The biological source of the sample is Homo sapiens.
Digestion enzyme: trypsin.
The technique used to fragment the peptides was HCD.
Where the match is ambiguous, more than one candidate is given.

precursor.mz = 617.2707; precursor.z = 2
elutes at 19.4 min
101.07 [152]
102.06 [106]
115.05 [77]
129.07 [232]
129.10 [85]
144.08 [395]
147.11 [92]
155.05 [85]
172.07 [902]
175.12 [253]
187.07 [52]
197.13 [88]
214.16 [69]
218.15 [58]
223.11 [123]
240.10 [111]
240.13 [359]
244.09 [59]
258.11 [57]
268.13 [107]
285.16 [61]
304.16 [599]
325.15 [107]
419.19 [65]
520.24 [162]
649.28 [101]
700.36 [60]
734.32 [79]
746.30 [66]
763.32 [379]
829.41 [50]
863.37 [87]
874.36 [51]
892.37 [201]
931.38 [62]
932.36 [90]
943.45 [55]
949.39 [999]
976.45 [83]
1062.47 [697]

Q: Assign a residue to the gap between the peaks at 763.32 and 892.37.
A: The spacing comes out at 129.05. That corresponds to glutamate (E), residue mass 129.04.

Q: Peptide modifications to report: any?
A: Yes, the peptide carries carbamylation on the N-terminus.

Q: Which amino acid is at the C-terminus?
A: Arginine, R.

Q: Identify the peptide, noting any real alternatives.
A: (carb)-QIGENETDER - very high, 99%

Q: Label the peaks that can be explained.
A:
y1	175.12
y2	304.16
y3	419.19
y4	520.24
y5	649.28
y6	763.32
y7	892.37
y8	949.39
y9	1062.47
b1	172.07
b2	285.16
y6-NH3	746.30
y7-H2O	874.36
y8-H2O	931.38
y8-NH3	932.36
b2-NH3	268.13
b3-NH3	325.15
a1	144.08
GE internal	187.07
EN internal	244.09
Imm-Q	101.07
Imm-E	102.06